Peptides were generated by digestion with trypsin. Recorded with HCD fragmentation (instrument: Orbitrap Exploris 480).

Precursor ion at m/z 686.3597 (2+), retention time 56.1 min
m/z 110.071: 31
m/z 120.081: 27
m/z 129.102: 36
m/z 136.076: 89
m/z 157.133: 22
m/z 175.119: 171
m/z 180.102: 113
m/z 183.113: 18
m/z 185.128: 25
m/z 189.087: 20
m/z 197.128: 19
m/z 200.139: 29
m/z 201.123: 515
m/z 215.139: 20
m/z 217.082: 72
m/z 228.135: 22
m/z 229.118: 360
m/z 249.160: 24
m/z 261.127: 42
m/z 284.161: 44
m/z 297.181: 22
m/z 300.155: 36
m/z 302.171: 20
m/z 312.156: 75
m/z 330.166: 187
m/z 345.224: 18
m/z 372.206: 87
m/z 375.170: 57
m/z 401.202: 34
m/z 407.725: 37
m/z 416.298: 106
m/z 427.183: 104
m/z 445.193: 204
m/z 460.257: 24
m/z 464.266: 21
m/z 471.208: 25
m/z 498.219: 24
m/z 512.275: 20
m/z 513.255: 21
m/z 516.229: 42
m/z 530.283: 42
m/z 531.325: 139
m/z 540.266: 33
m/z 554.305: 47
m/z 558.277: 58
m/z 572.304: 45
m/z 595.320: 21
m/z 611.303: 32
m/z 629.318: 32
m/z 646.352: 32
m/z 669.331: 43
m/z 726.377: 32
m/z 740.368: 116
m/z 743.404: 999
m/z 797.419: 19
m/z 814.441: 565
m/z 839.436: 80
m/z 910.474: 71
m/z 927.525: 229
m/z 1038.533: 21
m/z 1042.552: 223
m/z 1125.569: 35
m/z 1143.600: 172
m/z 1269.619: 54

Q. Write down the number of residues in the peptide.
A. 12 residues in total.

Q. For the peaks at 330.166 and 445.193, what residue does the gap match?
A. Difference 115.027, in line with aspartate (D) (residue mass 115.027).

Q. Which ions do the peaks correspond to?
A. {"y1 +R": 175.12, "y3 +LK": 416.30, "y4 +D": 531.33, "y5 +D": 646.35, "y6 +P": 743.40, "y6^2": 372.21, "y7 +A": 814.44, "y7^2": 407.73, "y8 +L": 927.53, "y8^2": 464.27, "y9 +D": 1042.55, "y10 +T": 1143.60, "y10^2": 572.30, "b2 +DL": 229.12, "b3 +T": 330.17, "b4 +D": 445.19, "b5 +L": 558.28, "b6 +A": 629.32, "y7-17": 797.42, "b3-18": 312.16, "b4-18": 427.18, "b5-18": 540.27, "b6-18": 611.30, "a2": 201.12, "a3": 302.17, "a5": 530.28, "int. LA-28": 157.13, "int. LA": 185.13, "int. TD-28": 189.09, "int. LT-18": 197.13, "int. LT": 215.14, "int. TD": 217.08, "int. DLA": 300.16, "int. TDLA": 401.20}

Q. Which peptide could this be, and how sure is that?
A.
#1 DLTDLAPDDLKR (prob. 0.99)

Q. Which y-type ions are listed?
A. y1, y3, y4, y5, y6, y7, y8, y9 and y10.

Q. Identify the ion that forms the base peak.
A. Assignment for m/z 743.404: y6, i.e. the last 6 residues (PDDLKR), charge 1+.

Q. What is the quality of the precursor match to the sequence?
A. The calculated value is m/z 686.3594, and the resulting error is +0.5 ppm.